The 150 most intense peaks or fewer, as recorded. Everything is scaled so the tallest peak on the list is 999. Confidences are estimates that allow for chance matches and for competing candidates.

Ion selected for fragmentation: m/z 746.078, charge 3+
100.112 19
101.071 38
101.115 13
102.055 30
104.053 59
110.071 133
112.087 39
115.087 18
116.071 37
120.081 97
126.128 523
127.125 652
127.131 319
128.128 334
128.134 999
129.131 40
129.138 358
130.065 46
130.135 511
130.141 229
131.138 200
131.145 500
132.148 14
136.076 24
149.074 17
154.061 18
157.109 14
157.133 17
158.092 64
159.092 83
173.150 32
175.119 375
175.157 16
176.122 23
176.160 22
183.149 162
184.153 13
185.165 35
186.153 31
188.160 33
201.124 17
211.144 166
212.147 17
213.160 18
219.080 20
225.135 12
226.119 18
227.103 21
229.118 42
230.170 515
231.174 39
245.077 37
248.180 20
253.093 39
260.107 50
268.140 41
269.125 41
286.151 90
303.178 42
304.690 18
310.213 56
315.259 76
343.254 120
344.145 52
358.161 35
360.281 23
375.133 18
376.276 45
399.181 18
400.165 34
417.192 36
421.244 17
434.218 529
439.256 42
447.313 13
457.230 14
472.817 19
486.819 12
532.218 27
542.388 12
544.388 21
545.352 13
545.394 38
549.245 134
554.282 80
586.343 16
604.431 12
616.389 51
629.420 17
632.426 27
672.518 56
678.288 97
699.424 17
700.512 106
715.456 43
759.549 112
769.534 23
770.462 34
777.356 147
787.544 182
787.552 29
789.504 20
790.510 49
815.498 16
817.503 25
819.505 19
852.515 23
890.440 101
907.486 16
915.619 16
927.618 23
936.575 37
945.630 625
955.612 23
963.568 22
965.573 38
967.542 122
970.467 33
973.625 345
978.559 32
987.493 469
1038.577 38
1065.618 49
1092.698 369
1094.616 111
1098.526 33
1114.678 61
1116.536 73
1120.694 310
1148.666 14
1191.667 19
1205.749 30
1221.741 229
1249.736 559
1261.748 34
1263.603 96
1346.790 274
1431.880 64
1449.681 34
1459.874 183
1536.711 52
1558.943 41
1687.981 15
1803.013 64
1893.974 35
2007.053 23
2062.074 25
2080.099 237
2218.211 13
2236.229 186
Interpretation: (tmt)-LK(tmt)SWFEPLVEDMQR
Reliability: high, 99%
Theoretical neutral mass: 2235.2128 Da | Explained intensity: 85% | Bonds covered: 13 of 13 | Source protein: Apolipoprotein E (APOE, P02649) | Taxon: Homo sapiens | Residues the ladder does not order: none
Assigned peaks: 128.13 is tag reporter, 127.13 is tag reporter, 945.63 is a4, 1249.74 is b6, 434.22 is y3, 126.13 is tag reporter, 230.17 is tag ion, 130.14 is tag reporter, 131.15 is tag reporter, 987.49 is y8, 175.12 is y1, 1092.70 is a5, 129.14 is tag reporter, 973.63 is b4, 128.13 is tag reporter, 127.13 is tag reporter, 1120.69 is b5, 1346.79 is b7, 130.14 is tag reporter, 1221.74 is a6, 131.14 is tag reporter, 2236.23 is parent, 1459.87 is b8, 787.54 is b3, 211.14 is int(PL), 183.15 is int(PL-CO), 777.36 is y6, 549.25 is y4, 343.25 is b1, 759.55 is a3, 700.51 is b2, 890.44 is y7, 120.08 is immonium F, 678.29 is y5, 1263.60 is y10, 286.15 is y2-NH3, 159.09 is immonium W, 554.28 is int(PLVED), 315.26 is a1, 1116.54 is y9, 1431.88 is a8, 1803.01 is b11, 158.09 is y1-NH3, 104.05 is immonium M, 310.21 is int(PLV), 672.52 is a2, 1536.71 is y12, 344.15 is int(VED), 260.11 is int(MQ), 303.18 is y2, 439.26 is int(EPLV), 229.12 is int(VE), 1558.94 is b9, 129.13 is tag reporter, 231.17 is tag ion M+1, 112.09 is immonium R-NH3, 101.07 is immonium Q, 245.08 is int(ED), 417.19 is y3-NH3, 185.17 is int(LV-CO), 1893.97 is y13, 1449.68 is y11, 1098.53 is y9-H2O, 970.47 is y8-NH3, 102.06 is immonium E, 532.22 is y4-NH3, 955.61 is b4-H2O, 176.12 is y1 M+1, 769.53 is b3-H2O, 227.10 is int(EP), 213.16 is int(LV), 375.13 is int(DMQ), 201.12 is int(VE-CO), 212.15 is int(PL) M+1, 1687.98 is b10, 132.15 is tag reporter M+1, 157.11 is y1-H2O, 457.23 is int(LVED), 184.15 is int(PL-CO) M+1

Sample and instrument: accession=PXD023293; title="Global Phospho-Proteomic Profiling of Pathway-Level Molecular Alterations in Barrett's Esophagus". The origin of the sample is Homo sapiens. The proteins were cleaved with trypsin. The mass spectrometer used for acquisition was Q Exactive HF-X. The peak lists were processed by MaxQuant, which moves fragments of known charge to their 1+ m/z.